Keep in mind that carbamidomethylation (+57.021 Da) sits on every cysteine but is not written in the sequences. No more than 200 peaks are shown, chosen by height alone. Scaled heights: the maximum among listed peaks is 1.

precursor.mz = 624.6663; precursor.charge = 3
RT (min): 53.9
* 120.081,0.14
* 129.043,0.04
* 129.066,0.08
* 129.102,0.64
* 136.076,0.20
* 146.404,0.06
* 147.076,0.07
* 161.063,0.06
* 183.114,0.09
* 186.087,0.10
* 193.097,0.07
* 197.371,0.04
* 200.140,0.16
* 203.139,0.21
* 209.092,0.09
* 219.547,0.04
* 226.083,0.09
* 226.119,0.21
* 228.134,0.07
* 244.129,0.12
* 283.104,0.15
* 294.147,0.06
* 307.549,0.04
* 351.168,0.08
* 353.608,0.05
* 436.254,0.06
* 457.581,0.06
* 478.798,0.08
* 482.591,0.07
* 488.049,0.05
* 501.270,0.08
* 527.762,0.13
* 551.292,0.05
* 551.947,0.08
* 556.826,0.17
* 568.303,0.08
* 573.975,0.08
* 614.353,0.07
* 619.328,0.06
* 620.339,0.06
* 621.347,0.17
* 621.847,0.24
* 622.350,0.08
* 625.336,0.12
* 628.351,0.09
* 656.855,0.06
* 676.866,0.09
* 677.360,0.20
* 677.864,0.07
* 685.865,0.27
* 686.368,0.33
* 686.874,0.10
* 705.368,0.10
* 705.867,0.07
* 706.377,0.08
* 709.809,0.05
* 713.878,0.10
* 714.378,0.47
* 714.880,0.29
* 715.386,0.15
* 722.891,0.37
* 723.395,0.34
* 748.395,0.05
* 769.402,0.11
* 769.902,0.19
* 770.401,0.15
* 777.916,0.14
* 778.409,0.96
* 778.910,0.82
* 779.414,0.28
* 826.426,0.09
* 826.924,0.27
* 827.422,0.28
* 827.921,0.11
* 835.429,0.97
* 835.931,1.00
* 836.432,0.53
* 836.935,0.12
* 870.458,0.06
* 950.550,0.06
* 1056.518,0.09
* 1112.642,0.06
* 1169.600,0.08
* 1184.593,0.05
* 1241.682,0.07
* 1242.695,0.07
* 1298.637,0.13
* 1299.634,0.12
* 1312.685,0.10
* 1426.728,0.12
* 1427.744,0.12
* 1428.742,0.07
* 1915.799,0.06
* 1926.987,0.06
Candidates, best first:
1) DKKELTRLQEEGQNLA, 99%
Mods: none
Molecular formula: C78H134N24O29
Monoisotopic mass: 1870.9749 Da
Precursor error: +1.2 ppm
Share of listed intensity explained: 66%
Protein: Rho GTPase-activating protein 190 isoform X1 (LOC113498072, A0A7E5VZJ4)
Observed mass: 1870.977 Da
Marked peaks:
* 835.931 = b14 2+ isotope
* 835.429 = b14 2+
* 778.409 = b13 2+
* 778.910 = b13 2+ isotope
* 836.432 = b14 2+ 2nd isotope
* 714.378 = b12 2+
* 686.368 = y12 2+
* 714.880 = b12 2+ isotope
* 779.414 = b13 2+ 2nd isotope
* 827.422 = b14-NH3 2+ isotope
* 685.865 = b11 2+
* 826.924 = b14-NH3 2+
* 621.847 = b10 2+ isotope
* 226.119 = b2-H2O
* 203.139 = y2
* 677.360 = b11-NH3 2+
* 769.902 = b13-NH3 2+
* 621.347 = b10 2+
* 556.826 = b9 2+
* 200.140 = int NL-CO
* 770.401 = b13-NH3 2+ isotope
* 715.386 = b12 2+ 2nd isotope
* 244.129 = b2
* 836.935 = b14 2+ 3rd isotope
* 1427.744 = b12
* 769.402 = b13-H2O 2+
* 827.921 = b14-NH3 2+ 2nd isotope
* 705.368 = b12-H2O 2+
* 186.087 = int GQ
* 686.874 = y12 2+ isotope
* 676.866 = b11-H2O 2+
* 826.426 = b14-H2O 2+
* 622.350 = b10 2+ 2nd isotope
* 501.270 = b4
* 1428.742 = b12 isotope
* 705.867 = b12-H2O 2+ isotope
* 228.134 = int NL
* 1241.682 = b10
* 1242.695 = b10 isotope
* 677.864 = b11-NH3 2+ isotope
* 614.353 = b5
* 1112.642 = b9
* 870.458 = y15-NH3 2+
* 436.254 = b7 2+

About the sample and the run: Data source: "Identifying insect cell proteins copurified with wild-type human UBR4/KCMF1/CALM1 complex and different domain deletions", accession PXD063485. This one is from Trichoplusia ni. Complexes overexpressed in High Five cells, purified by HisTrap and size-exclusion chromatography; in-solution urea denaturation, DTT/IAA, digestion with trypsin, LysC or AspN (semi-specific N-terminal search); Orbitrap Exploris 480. Recorded for this sample: strain: High Five cells; material: purified recombinant human UBR4/KCMF1/CALM1 complex with copurified insect proteins; extract: HisTrap affinity and size-exclusion purification. Proteins were digested with Asp-N. Instrument: Orbitrap Exploris 480, HCD.